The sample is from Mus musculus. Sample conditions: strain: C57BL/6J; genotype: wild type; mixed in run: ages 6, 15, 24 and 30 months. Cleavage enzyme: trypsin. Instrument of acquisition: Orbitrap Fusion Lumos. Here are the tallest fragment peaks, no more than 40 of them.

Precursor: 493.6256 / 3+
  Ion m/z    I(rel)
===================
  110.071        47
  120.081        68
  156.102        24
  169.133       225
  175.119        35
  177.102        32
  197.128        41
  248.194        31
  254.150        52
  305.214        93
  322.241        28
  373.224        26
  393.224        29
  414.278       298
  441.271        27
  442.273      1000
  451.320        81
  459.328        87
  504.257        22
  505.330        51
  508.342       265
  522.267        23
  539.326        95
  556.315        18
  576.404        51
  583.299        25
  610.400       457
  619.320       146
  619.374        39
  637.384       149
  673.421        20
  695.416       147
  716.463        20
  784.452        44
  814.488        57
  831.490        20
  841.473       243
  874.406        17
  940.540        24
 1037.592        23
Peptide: (tmtpro)-HPVGFEGK(tmtpro) [0.99]
PTMs: a TMTpro tag on the N-terminus and a TMTpro tag on K8
Mass error: +0.8 ppm
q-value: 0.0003
Protein match: Dimethylaniline monooxygenase [N-oxide-forming] 2 (Fmo2, Q8K2I3)
Neutral mass: 1477.855 Da
Explained peaks: 110.071 (imm H), 120.081 (imm F), 169.133 (internal PV-CO), 197.128 (internal PV), 254.150 (internal PVG), 305.214 (whole tag), 414.278 (a1), 442.273 (b1), 451.320 (y1), 508.342 (y2), 539.326 (b2), 610.400 (a3), 619.374 (y3-H2O), 637.384 (y3), 695.416 (b4), 784.452 (y4), 841.473 (y5), 940.540 (y6), 1037.592 (y7)